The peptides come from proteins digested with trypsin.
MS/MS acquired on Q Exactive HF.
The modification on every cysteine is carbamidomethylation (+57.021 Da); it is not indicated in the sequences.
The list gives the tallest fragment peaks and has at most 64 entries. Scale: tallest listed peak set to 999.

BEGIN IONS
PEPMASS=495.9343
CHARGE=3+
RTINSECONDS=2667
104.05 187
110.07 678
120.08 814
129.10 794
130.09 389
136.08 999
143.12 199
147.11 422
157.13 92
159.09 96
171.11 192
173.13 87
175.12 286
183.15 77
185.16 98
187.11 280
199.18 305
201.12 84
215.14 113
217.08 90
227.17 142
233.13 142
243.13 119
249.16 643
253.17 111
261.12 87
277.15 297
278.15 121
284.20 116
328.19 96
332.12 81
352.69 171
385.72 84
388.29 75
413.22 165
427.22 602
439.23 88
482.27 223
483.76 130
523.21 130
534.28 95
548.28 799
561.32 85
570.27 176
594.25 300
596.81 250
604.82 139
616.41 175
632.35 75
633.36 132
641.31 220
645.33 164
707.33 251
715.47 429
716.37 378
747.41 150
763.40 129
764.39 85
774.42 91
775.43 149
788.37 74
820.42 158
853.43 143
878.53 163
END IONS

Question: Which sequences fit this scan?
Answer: IRPDYAHIELMK
Confidence: confident

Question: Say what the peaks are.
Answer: 147.11 [y1 +K], 278.15 [y2 +M], 633.36 [y5 +IEL], 385.72 [y6^2 +H], 482.27 [b4], 645.33 [b5 +Y], 716.37 [b6 +A], 853.43 [b7 +H], 427.22 [b7^2], 483.76 [b8^2 +I], 548.28 [b9^2 +E], 604.82 [b10^2 +L], 129.10 [y1-H2O], 130.09 [y1-NH3], 261.12 [y2-NH3], 253.17 [b2-NH3], 175.12 [b3-H2O^2], 233.13 [b4-NH3^2], 215.14 [IE-CO internal], 243.13 [IE internal], 104.05 [Imm-M], 110.07 [Imm-H], 136.08 [Imm-Y]

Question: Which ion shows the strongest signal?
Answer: The ion observed at m/z 136.08 is Imm-Y. It represents the immonium ion of tyrosine.

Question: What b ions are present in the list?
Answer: b4, b5, b6, b7, b8, b9 and b10.

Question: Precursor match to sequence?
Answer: By calculation the m/z is 495.9343, which means an error of +0.1 ppm.